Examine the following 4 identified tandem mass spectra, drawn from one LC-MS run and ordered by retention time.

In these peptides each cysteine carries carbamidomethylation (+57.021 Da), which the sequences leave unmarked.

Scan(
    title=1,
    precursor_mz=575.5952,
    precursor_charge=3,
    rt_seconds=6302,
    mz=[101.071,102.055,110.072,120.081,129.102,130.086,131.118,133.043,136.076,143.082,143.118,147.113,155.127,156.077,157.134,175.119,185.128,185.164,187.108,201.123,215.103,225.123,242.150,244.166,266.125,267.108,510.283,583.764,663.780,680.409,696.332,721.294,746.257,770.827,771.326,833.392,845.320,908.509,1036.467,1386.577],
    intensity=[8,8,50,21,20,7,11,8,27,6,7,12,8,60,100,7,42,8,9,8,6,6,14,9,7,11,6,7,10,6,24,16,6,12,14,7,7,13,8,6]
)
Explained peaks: 101.071 = imm Q, 102.055 = imm E, 110.072 = imm H, 120.081 = imm F, 133.043 = imm C(cam), 156.077 = y1, 157.134 = a2, 185.128 = b2, 187.108 = int VD-28, 215.103 = int VD, 266.125 = y2-18, 267.108 = y2-17, 583.764 = y10^2, 663.780 = y11^2, 696.332 = y6, 721.294 = y12^2, 770.827 = y13^2, 771.326 = y13^2 isotope, 833.392 = y7
Proposed sequence: AIVDCGFEHPSEVQH (very strong)

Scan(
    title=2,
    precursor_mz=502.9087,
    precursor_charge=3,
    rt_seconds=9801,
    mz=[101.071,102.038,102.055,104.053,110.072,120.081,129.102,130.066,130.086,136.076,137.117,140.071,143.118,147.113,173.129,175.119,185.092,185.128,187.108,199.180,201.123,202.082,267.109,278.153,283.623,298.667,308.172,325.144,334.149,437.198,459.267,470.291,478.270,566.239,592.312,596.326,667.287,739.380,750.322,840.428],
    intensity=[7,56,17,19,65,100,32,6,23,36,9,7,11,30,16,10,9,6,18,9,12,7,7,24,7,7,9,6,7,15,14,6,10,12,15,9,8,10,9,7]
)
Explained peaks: 102.055 = a1, 104.053 = imm M, 110.072 = imm H, 120.081 = imm F, 129.102 = y1-18, 130.086 = y1-17, 147.113 = y1, 173.129 = int SI-28, 201.123 = int SI, 202.082 = int NS, 267.109 = int HE, 278.153 = y2, 308.172 = int GIH, 478.270 = y4, 592.312 = y5, 739.380 = y6, 840.428 = y7
Proposed sequence: (ac)-SGIHETTFNSIMK (strong)

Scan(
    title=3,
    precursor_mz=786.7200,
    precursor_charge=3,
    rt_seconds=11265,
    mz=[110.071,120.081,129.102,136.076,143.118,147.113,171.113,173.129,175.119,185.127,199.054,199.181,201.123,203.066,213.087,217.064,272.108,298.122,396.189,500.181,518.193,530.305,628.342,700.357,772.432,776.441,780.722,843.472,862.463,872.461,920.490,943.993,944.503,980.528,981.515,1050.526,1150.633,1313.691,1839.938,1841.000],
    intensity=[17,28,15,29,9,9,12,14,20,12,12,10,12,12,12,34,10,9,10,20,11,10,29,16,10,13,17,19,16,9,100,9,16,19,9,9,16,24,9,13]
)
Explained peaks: 110.071 = imm H, 136.076 = imm Y, 143.118 = int GL-28, 171.113 = int GL, 175.119 = y1, 185.127 = int AL, 530.305 = y5, 772.432 = y7, 780.722 = precursor-18^3, 843.472 = y8, 920.490 = y18^2, 980.528 = y9, 1150.633 = y11, 1313.691 = y12
Proposed sequence: (carb)-DVCTPGGTTIYGLHALEQGGLR (strong)

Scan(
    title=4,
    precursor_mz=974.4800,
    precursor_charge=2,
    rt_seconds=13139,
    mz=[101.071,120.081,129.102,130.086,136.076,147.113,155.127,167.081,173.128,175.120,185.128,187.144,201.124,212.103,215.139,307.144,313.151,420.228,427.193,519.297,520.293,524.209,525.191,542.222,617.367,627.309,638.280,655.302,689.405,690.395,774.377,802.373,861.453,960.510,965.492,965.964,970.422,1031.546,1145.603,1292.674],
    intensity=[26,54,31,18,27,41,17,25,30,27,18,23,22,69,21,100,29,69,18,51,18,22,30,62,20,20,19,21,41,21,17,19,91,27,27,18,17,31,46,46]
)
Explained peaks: 120.081 = imm F, 129.102 = y1-18, 130.086 = y1-17, 147.113 = y1, 212.103 = b2, 307.144 = y2, 313.151 = b3, 420.228 = y3, 427.193 = b4, 519.297 = y4, 524.209 = b5-18, 525.191 = b5-17, 542.222 = b5, 627.309 = a6, 638.280 = b6-17, 655.302 = b6, 689.405 = y6, 774.377 = a7, 802.373 = b7, 861.453 = y8, 960.510 = y9, 970.422 = b9-17, 1031.546 = y10, 1145.603 = y11, 1292.674 = y12
Proposed sequence: PNTNDLFNAVGDGIVLCK selected as M+1 (strong)

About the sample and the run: The sample comes from Homo sapiens. The sample: material: formalin-fixed paraffin-embedded tumor tissue; clinical group: diffuse large B-cell lymphoma; mixed: patient tumor and super-SILAC cell line standard; extract: tryptic peptides, strong anion exchange fractionation. Method used for fragmentation: HCD.